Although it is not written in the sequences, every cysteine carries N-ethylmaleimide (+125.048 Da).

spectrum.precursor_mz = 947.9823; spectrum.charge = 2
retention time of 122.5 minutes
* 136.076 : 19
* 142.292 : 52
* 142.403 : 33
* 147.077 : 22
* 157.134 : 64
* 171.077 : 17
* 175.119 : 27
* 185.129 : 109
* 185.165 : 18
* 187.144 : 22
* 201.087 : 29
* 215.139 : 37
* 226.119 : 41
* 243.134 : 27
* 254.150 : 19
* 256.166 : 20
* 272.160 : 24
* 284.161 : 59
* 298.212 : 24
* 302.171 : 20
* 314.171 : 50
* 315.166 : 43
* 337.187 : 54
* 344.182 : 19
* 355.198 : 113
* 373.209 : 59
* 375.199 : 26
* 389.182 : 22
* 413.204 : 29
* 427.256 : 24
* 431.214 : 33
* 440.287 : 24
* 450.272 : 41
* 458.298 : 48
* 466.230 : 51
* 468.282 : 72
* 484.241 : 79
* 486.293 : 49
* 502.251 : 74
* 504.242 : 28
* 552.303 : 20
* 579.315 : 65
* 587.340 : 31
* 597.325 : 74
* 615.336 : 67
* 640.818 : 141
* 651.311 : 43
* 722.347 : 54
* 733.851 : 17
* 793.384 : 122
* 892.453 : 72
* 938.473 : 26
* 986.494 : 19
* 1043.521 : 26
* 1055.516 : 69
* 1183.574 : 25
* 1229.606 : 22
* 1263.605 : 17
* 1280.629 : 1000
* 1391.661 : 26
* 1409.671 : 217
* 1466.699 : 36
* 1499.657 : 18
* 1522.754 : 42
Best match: ALSTLEPQYVAAFEAER
Posterior probability: 0.99
Not ruled out: -
Chemical formula: C85H131N21O28 | Mass error: +1.5 ppm | Intensity explained: 77% | Backbone bonds with an ion: 14 of 16 | Species: Drosophila melanogaster | Neutral mass: 1893.950 Da | Order not fixed by the main ion series: A1-L2, A15-E16
Ions assigned:
  1280.63 y11
  1409.67 y12
  640.82 y11^2
  793.38 y7
  355.20 b4-18
  185.13 b2
  597.33 b6-18
  468.28 b5-18
  892.45 y8
  1055.52 y9
  615.34 b6
  157.13 a2
  284.16 internal-LST-18
  373.21 b4
  722.35 y6
  486.29 b5
  458.30 a5
  651.31 y5
  1522.75 y13
  226.12 internal-PQ
  215.14 internal-TL
  431.21 internal-STLE
  587.34 a6
  201.09 internal-EA
  504.24 y4
  175.12 y1
  243.13 internal-LE
  375.20 y3
  1391.66 y12-18
  1183.57 y10
  272.16 b3
  389.18 internal-PQY
  187.14 internal-TL-28
  302.17 internal-LST
  344.18 internal-TLE
  136.08 immonium Y
  254.15 b3-18
  1263.61 y11-17

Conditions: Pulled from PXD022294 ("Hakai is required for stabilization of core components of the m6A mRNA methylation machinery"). The sample analysed here came from Drosophila melanogaster. Experimental condition: strain: S2R+; material: cells; silac mix: Hakai knockdown (heavy) vs lacZ control knockdown (light), forward. Digested with trypsin. Acquisition: HCD on Q Exactive Plus.